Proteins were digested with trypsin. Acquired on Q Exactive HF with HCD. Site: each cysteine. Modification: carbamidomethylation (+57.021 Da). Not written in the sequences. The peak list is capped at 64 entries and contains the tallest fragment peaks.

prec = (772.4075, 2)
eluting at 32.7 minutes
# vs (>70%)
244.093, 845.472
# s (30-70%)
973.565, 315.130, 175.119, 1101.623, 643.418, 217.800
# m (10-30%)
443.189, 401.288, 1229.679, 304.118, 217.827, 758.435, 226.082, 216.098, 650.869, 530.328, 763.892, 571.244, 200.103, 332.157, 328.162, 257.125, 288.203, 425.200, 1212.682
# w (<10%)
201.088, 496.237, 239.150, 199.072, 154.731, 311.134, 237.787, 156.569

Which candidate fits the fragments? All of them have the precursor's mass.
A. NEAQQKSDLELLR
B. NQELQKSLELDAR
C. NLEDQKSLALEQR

NEAQQKSDLELLR, option A.

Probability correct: 99%
Fragment ions: y1 = 175.119 | y2 = 288.203 | y3 = 401.288 | y4 = 530.328 | y5 = 643.418 | y6 = 758.435 | y7 = 845.472 | y8 = 973.565 | y9 = 1101.623 | y10 = 1229.679 | y11++ = 650.869 | b2 = 244.093 | b3 = 315.130 | b4 = 443.189 | b5 = 571.244 | b2-H2O = 226.082 | a2 = 216.098 | prec-NH3++ = 763.892 | int. AQ = 200.103 | int. EA = 201.088 | int. QQ = 257.125 | int. AQQ = 328.162